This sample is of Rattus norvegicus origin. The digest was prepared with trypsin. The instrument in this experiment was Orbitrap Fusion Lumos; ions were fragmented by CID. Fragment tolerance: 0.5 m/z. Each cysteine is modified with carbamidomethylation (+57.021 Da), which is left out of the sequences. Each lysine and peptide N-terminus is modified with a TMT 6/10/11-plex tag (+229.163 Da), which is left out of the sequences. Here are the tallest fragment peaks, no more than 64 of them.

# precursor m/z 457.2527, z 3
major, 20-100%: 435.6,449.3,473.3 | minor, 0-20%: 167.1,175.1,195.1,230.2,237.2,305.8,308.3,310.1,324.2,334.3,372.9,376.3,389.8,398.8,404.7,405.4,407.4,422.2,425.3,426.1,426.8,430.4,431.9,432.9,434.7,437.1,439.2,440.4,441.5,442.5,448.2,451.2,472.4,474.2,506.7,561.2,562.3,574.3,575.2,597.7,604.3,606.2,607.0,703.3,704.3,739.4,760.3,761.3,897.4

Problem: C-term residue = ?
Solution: The residue is lysine (K).

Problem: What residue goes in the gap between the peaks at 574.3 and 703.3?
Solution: Measured gap 129.0 versus residue mass 129.0: a match to glutamate (E).

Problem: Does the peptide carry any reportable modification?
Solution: No, none to report.

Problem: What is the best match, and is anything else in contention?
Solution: TQDEGHPK
Chance of being right: 0.99
Not ruled out: none in contention

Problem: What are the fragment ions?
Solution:
376.3  y1
473.3  y2
237.2  y2^2
305.8  y3^2
334.3  y4^2
398.8  y5^2
574.3  b3
703.3  b4
760.3  b5
897.4  b6
449.3  b6^2
389.8  y5-H2O^2
474.2  y2 13C
575.2  b3 13C
704.3  b4 13C
761.3  b5 13C

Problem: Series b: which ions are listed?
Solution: b3, b4, b5 and b6.